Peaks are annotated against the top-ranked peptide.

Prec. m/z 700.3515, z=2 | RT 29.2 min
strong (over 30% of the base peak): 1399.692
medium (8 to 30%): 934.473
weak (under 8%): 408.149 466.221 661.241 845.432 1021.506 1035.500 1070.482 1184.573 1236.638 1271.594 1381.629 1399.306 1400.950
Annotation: y7 (934.473); y8 (1021.506); y9 (1184.573); y10 (1271.594); b4 (466.221); prec (1399.692)
Rank 1: KSYSPEALWRY - 0.80; or KSYSSAPKSSKTE - 0.10
Precursor neutral mass: 1398.688 Da

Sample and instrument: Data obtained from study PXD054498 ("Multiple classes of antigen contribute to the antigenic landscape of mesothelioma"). The biological source of the sample is Homo sapiens. The study maps the HLA class I immunopeptidome of mesothelioma to find candidate vaccine antigens such as cancer-testis antigens, endogenous retrovirus peptides and modified peptides. This deposit holds four pleural effusion cell samples, one per patient with epithelioid mesothelioma, each analysed once; there is no control group. Sample conditions: material: pleural effusion cells; clinical group: epithelioid malignant pleural mesothelioma; extract: HLA class I peptides (W6/32 immunoprecipitation). Which protease was used? None; the peptides were measured undigested. The spectra were recorded on Bruker Daltonics timsTOF series.